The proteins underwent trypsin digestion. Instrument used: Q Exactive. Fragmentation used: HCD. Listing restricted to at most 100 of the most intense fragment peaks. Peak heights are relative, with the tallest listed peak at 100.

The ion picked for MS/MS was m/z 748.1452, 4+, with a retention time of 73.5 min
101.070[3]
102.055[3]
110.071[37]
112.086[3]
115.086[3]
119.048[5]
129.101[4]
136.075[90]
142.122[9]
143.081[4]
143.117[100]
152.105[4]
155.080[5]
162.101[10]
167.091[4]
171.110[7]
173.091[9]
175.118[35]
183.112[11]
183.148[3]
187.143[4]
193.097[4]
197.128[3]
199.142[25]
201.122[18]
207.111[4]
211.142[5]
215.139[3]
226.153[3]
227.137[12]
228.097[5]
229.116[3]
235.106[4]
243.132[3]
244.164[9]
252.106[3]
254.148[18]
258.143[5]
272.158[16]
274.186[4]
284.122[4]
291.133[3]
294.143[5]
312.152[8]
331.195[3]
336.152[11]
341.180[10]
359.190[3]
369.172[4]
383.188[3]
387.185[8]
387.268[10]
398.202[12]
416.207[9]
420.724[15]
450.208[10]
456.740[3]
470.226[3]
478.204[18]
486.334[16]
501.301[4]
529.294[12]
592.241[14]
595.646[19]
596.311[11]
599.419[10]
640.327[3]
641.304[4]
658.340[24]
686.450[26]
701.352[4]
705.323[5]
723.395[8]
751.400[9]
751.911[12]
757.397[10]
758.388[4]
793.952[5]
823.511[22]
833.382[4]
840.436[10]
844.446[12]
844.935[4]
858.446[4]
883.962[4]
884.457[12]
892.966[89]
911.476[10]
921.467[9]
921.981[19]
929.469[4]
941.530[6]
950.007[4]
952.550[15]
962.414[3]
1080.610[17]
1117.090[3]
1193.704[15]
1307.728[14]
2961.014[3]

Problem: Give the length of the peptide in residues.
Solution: Residues: 27.

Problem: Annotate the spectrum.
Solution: 175.118 is y1+, 274.186 is y2+, 387.268 is y3+, 486.334 is y4+, 599.419 is y5+, 686.450 is y6+, 823.511 is y7+, 952.550 is y8+, 1080.610 is y9+, 1193.704 is y10+, 1307.728 is y11+, 751.400 is y13++, 844.446 is y15++, 892.966 is y16++, 595.646 is y16+++, 1117.090 is y20++, 171.110 is b1+, 272.158 is b2+, 359.190 is b3+, 416.207 is b4+, 529.294 is b5+, 658.340 is b6+, 757.397 is b7+, 858.446 is b8+, 929.469 is b9+, 883.962 is y16-H2O++, 884.457 is y16-NH3++, 254.148 is b2-H2O+, 341.180 is b3-H2O+, 398.202 is b4-H2O+, 640.327 is b6-H2O+, 840.436 is b8-H2O+, 911.476 is b9-H2O+, 143.117 is a1+, 244.164 is a2+, 331.195 is a3+, 501.301 is a5+, 155.080 is int(PG), 173.091 is int(TA), 183.112 is int(VT-H2O), 183.148 is int(IP-CO), 201.122 is int(VT), 207.111 is int(AY-CO), 211.142 is int(IP), 215.139 is int(IE-CO), 229.116 is int(EV), 235.106 is int(AY), 243.132 is int(IE), 252.106 is int(HN), 258.143 is int(SGI), 284.122 is int(PGE), 336.152 is int(TAY), 387.185 is int(SGIE), 478.204 is int(PGEGH), 592.241 is int(PGEGHN), 101.070 is imm(Q), 102.055 is imm(E), 110.071 is imm(H), 112.086 is imm(R-NH3), 136.075 is imm(Y)

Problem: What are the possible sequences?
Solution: [Carbamidomethyl]-LTSGIEVTAYIPGEGHNLQEHSIVLVR (fairly confident)

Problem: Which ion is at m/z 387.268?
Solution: The peak at m/z 387.268 is y3+: the last 3 residues (LVR), charge 1+.

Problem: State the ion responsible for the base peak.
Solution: m/z 143.117: a1+, the first residue (L), charge 1+, minus CO.